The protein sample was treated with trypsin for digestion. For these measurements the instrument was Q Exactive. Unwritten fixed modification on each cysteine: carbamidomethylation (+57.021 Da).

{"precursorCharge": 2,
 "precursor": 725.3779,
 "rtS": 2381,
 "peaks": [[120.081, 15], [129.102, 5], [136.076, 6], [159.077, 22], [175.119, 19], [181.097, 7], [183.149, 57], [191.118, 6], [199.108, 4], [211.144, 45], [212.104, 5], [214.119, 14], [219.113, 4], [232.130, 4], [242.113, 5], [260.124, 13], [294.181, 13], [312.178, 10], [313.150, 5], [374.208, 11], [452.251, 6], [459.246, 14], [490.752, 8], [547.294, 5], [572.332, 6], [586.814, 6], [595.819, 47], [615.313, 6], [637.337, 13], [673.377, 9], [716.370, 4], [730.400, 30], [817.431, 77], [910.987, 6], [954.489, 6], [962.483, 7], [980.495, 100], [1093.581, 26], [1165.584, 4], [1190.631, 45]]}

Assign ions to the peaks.
175.119 = y1 | 312.178 = y2 | 459.246 = y3 | 572.332 = y4 | 673.377 = y5 | 730.400 = y6 | 817.431 = y7 | 980.495 = y8 | 490.752 = y8^2 | 1093.581 = y9 | 547.294 = y9^2 | 1190.631 = y10 | 595.819 = y10^2 | 159.077 = b2 | 260.124 = b3 | 962.483 = y8-H2O | 586.814 = y10-H2O^2 | 637.337 = y11-H2O^2 | 242.113 = b3-H2O | 452.251 = b5-H2O | 615.313 = b6-H2O | 232.130 = a3 | 716.370 = precursor-H2O^2 | 181.097 = int TP-H2O | 183.149 = int PL-CO | 199.108 = int TP | 211.144 = int PL | 374.208 = int PLY | 120.081 = F immonium | 136.076 = Y immonium

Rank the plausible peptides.
1. TGTPLYSGTIFHR (99%)

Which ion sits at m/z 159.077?
The peak at m/z 159.077 is b2: the first 2 residues (TG), charge 1+.